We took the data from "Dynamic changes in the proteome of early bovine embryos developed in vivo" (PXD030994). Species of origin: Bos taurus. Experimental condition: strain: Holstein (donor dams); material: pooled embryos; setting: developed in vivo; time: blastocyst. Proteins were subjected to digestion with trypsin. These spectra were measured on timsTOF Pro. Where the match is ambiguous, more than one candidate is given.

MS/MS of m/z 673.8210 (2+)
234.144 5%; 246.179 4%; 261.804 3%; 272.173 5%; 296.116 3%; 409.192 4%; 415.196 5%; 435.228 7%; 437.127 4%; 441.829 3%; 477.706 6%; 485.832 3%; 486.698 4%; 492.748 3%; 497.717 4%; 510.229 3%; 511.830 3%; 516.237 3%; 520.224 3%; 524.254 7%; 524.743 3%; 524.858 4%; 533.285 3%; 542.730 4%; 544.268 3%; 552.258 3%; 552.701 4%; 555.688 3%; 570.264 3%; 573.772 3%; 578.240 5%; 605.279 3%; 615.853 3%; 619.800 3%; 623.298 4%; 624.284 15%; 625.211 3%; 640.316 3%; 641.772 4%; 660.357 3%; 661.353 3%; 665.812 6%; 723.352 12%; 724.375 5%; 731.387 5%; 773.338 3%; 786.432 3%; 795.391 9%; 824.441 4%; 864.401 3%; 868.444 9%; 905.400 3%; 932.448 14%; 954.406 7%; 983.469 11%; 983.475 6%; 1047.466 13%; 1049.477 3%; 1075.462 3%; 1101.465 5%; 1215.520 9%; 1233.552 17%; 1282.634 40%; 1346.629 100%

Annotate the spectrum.
y_2 at 246.179 | y_7 at 795.391 | y_8 at 932.448 | y_9 at 1047.466 | y_10 at 1233.552 | b_3 at 415.196 | b_4 at 552.258 | b_5 at 623.298 | b_9 at 1101.465 | y_6-CH4SO at 660.357 | y_7-CH4SO at 731.387 | y_8-CH4SO at 868.444 | y_9-CH4SO at 983.475 | b_5-H2O at 605.279 | b_8-H2O at 954.406 | b_8-H2O++ at 477.706 | a_2 at 272.173 | precursor at 1346.629

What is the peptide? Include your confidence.
LWDHATM[+15.9949]TEVK [99%]

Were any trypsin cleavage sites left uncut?
None present.

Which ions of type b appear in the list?
b3, b4, b5 and b9.